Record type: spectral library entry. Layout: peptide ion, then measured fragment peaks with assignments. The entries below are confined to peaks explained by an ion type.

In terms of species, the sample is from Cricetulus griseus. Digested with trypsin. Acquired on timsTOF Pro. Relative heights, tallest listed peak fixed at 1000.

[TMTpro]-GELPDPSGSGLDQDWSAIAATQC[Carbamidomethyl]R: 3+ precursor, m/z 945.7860
175.120	135 y1
309.144	66 y5-H2O++
463.209	102 y3
491.280	82 b2
564.253	206 y4
604.362	667 b3
635.292	404 y5
706.327	785 y6
798.421	49 b5-H2O
816.443	1000 b5
819.415	364 y7
890.457	299 y8
977.486	392 y9
1039.538	110 b8-H2O
1057.545	70 b8
1144.588	84 b9
1163.565	142 y10
1183.578	75 b10-H2O
1201.604	117 b10
1278.595	48 y11
1673.771	75 y15-H2O
1858.887	126 b15
1928.917	82 b16-NH3
2019.917	155 y19
ID confidence: secure, 99%

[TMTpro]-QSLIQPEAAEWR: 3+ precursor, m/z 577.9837
175.119	206 y1
361.201	283 y2
433.271	279 b1
492.310	136 a2
502.304	168 b2-H2O
520.303	1000 b2
561.283	108 y4
605.391	468 a3
615.380	205 b3-H2O
633.385	835 b3
746.476	144 b4
761.355	300 y6
858.410	923 y7
969.453	186 y8-NH3
ID confidence: secure, 99%